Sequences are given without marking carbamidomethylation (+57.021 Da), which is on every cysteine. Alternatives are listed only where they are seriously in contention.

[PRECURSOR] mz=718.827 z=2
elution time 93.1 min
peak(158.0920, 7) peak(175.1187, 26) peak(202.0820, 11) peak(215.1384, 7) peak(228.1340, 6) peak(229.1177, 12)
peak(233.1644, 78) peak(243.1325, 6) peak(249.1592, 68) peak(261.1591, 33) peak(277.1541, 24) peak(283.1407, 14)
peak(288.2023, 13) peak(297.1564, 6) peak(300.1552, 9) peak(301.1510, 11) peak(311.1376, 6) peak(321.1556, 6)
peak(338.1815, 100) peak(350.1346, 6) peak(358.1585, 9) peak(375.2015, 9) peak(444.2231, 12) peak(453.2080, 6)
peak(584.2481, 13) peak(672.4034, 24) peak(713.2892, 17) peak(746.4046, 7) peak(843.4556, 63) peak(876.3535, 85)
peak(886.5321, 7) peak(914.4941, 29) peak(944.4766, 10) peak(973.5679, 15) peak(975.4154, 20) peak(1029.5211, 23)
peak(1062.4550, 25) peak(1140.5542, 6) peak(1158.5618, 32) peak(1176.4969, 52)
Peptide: FLNSVYEMDYR
Posterior probability: 99%
Theoretical neutral mass: 1435.6442 Da
Explained intensity: 58%
Bonds covered: 9 of 10
Protein: Replication protein (repA, Q5LKS5)
Protein positions: 389-399
Precursor neutral mass: 1435.639 Da
Order taken from the database: F1-L2
Annotation:
peak(158.0920, 7) [y1-NH3] peak(175.1187, 26) [y1] peak(202.0820, 11) [int(NS)] peak(215.1384, 7) [none] peak(228.1340, 6) [int(LN)] peak(229.1177, 12) [none]
peak(233.1644, 78) [a2] peak(243.1325, 6) [none] peak(249.1592, 68) [none] peak(261.1591, 33) [b2] peak(277.1541, 24) [none] peak(283.1407, 14) [int(NSV-H2O)]
peak(288.2023, 13) [none] peak(297.1564, 6) [none] peak(300.1552, 9) [none] peak(301.1510, 11) [int(NSV)] peak(311.1376, 6) [none] peak(321.1556, 6) [y2-NH3]
peak(338.1815, 100) [y2] peak(350.1346, 6) [none] peak(358.1585, 9) [none] peak(375.2015, 9) [b3] peak(444.2231, 12) [b4-H2O] peak(453.2080, 6) [y3]
peak(584.2481, 13) [y4] peak(672.4034, 24) [none] peak(713.2892, 17) [y5] peak(746.4046, 7) [none] peak(843.4556, 63) [none] peak(876.3535, 85) [y6]
peak(886.5321, 7) [none] peak(914.4941, 29) [none] peak(944.4766, 10) [none] peak(973.5679, 15) [none] peak(975.4154, 20) [y7] peak(1029.5211, 23) [none]
peak(1062.4550, 25) [y8] peak(1140.5542, 6) [none] peak(1158.5618, 32) [none] peak(1176.4969, 52) [y9]
Looks chimeric with: YLEDAPSLEELR [z=2] - 277.1541 b2, 288.2023 y2, 746.4046 y6, 843.4556 y7, 914.4941 y8, 1029.5211 y9, 1158.5618 y10

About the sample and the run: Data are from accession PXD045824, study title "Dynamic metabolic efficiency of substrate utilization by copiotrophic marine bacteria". Species in the dataset: Alteromonas macleodii and Ruegeria pomeroyi DSS-3. The sample: strain: DSS-3; material: cells; medium: acetate. The digestion used trypsin. Recorded on Orbitrap Fusion.